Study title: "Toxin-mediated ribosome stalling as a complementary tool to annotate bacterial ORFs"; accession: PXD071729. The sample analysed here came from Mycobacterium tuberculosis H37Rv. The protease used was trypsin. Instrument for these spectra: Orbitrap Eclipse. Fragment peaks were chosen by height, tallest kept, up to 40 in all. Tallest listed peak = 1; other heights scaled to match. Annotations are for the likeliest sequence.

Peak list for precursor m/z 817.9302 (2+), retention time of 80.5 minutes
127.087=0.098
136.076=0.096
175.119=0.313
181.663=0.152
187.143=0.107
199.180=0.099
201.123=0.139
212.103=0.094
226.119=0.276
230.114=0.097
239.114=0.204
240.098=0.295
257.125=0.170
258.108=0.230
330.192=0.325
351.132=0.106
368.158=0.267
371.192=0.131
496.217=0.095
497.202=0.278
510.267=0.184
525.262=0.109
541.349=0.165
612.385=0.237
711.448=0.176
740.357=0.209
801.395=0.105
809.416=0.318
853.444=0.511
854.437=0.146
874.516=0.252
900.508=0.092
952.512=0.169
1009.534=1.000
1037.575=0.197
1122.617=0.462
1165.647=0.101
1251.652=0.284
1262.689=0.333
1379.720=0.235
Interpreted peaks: 175.12 = y(1) | 541.35 = y(5) | 612.39 = y(6) | 711.45 = y(7) | 874.52 = y(8) | 1037.58 = y(9) | 1165.65 = y(11) | 1262.69 = y(12) | 201.12 = a(2) | 809.42 = parent-NH3++ | 226.12 = internal PGA | 136.08 = immonium Y
Proposed sequence: EVGSPGAYYVAPAVVR [0.99]
Bond coverage: 8 of 15; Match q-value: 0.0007; Protein's organism: Mycobacterium tuberculosis; Order taken from the database: E1-S4, G6-A7, P12-V15
Further peaks fit a co-eluting peptide: QQQELGVLTEATYR/2 at m/z 818.42, with 257.13 = b(2) | 510.27 = y(4) | 740.36 = y(6) | 853.44 = y(7) | 952.51 = y(8) | 1009.53 = y(9) | 1122.62 = y(10) | 1251.65 = y(11) | 1379.72 = y(12)